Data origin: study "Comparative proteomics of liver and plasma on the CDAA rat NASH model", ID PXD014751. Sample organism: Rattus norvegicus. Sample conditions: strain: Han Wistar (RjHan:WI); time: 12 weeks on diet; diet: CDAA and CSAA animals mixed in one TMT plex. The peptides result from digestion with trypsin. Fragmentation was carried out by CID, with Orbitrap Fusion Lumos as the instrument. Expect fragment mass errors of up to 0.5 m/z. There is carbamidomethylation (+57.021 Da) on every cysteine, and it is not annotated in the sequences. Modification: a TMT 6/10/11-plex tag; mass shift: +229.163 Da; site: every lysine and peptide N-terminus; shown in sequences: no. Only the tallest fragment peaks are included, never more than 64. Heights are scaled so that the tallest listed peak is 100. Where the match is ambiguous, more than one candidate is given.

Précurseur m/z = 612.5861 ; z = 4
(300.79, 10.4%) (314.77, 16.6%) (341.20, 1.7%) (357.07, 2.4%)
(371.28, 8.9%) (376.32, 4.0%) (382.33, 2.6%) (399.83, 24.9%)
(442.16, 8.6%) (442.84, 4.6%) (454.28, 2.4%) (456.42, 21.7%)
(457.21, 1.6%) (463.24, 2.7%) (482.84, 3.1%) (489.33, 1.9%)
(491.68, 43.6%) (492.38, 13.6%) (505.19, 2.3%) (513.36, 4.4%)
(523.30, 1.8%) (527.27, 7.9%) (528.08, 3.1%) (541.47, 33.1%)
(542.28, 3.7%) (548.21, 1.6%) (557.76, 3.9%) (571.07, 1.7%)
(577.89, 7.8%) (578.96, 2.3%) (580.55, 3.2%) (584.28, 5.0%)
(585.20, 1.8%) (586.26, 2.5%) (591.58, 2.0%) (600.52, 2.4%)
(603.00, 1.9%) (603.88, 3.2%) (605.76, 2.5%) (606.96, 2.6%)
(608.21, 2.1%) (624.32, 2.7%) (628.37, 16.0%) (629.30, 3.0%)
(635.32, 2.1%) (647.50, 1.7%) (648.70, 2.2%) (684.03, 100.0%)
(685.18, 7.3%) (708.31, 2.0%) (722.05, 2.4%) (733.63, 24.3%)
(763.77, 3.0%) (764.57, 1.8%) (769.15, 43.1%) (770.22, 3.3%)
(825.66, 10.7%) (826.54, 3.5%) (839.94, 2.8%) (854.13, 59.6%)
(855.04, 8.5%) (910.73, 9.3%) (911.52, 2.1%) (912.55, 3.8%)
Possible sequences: {"GFGHIGIAVPDVYEACKR": 0.99}
PTMs: only the fixed ones
Chemical formula: C105[13C]8H177N27[15N]2O29S
Error: -1.8 ppm
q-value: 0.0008
Protein match: Lactoylglutathione lyase (Glo1, Q6P7Q4)
Protein positions: 124-141
Peaks accounted for:
684.03  y9++
733.63  y10++
769.15  y11++
825.66  y12++
854.13  y13++
910.73  y14++
628.37  b4
314.77  b4++
371.28  b5++
399.83  b6++
491.68  b8++
541.47  b9++
463.24  a3
456.42  b7++ or y9+++
629.30  b4 isotope